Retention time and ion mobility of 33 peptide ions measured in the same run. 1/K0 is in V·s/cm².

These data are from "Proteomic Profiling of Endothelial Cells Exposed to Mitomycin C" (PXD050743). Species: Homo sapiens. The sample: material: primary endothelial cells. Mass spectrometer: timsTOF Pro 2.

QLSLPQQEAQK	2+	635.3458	16.3	0.938
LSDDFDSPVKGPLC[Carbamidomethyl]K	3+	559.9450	28.6	0.766
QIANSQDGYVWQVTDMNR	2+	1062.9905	38.2	1.171
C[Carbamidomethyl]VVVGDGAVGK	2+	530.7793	13.5	0.867
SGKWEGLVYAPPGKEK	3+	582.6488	22.4	0.894
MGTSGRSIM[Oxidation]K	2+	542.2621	9.1	0.866
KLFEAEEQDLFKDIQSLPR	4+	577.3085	53.3	0.893
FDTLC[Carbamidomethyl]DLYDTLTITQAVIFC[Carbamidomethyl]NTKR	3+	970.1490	63.0	1.153
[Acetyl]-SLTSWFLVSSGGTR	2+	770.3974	61.4	1.075
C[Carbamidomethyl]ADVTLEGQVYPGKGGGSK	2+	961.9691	18.9	1.192
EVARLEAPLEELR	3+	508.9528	35.0	0.799
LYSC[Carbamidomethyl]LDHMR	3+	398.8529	16.3	0.727
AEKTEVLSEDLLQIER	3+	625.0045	40.6	0.888
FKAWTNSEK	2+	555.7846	10.8	0.901
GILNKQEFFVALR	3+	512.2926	44.8	0.816
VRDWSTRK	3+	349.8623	6.0	0.673
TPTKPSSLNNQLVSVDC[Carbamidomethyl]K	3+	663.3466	20.4	0.870
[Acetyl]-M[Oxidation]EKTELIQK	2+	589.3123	12.9	0.928
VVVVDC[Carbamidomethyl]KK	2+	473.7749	7.6	0.827
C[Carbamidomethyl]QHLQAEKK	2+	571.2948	0.2	0.879
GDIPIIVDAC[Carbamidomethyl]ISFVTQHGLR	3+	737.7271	59.3	0.971
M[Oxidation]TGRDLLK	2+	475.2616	15.9	0.851
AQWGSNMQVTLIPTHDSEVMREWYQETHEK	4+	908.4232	50.1	1.083
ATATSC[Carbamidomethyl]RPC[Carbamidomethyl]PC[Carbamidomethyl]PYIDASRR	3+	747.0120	13.7	0.904
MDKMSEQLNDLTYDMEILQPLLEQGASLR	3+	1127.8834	62.4	1.110
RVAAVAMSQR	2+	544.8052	8.8	0.890
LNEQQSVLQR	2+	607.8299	13.1	0.936
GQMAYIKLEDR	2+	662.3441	21.6	0.975
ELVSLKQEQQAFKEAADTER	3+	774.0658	30.9	0.983
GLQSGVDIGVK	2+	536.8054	22.3	0.855
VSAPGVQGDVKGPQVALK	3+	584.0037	23.8	0.893
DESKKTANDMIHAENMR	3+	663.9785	11.6	0.856
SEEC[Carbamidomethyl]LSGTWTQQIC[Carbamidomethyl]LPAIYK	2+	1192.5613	53.5	1.278